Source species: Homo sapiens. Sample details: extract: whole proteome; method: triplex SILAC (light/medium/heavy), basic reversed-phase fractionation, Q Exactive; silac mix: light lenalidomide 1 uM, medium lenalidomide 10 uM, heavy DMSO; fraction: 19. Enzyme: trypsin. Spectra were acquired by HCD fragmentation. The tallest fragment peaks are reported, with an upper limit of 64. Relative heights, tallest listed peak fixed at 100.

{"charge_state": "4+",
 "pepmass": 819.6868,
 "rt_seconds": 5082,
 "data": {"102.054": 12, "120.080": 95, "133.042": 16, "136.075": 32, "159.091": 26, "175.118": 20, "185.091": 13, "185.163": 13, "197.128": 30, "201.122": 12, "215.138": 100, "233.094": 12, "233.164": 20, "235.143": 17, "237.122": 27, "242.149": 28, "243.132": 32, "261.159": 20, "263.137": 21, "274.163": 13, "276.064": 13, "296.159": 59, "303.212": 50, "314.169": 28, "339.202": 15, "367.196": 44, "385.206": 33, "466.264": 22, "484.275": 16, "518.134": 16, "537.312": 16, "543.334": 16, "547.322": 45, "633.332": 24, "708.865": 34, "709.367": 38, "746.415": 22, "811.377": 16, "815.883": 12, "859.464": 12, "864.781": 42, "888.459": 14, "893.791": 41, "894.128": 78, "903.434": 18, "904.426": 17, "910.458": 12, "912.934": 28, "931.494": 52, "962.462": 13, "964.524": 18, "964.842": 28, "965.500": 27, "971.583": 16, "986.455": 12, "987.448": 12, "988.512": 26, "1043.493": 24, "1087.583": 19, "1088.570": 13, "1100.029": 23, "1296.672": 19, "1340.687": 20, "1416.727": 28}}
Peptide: EIAAVISPELEHLDKTLPTMNNLISQDKR (90%)
Calculated mass: 3274.7231 Da
Precursor error: -1.5 ppm
Share of listed intensity explained: 53%
Backbone bonds with an ion: 12 of 28
From protein: E3 ubiquitin-protein ligase RNF213 (RNF213, Q63HN8)
Protein's organism: Homo sapiens
Fragment ions: {"215.138": "a(2)+", "894.128": "y(23)+++ 13C", "296.159": "b(3)-H2O+", "931.494": "y(24)+++", "303.212": "y(2)+", "367.196": "b(4)-H2O+", "864.781": "y(22)+++", "893.791": "y(23)+++", "709.367": "y(12)++ 13C", "708.865": "y(12)++", "385.206": "b(4)+", "243.132": "b(2)+", "242.149": "internal AAV", "314.169": "b(3)+", "1416.727": "y(12)+", "633.332": "y(5)+", "466.264": "b(5)-H2O+", "746.415": "y(6)+", "175.118": "y(1)+", "1296.672": "y(22)++", "1087.583": "y(9)+", "964.524": "y(25)+++", "484.275": "b(5)+", "185.091": "internal SP", "233.094": "internal TM", "201.122": "internal IS", "102.054": "a(1)+"}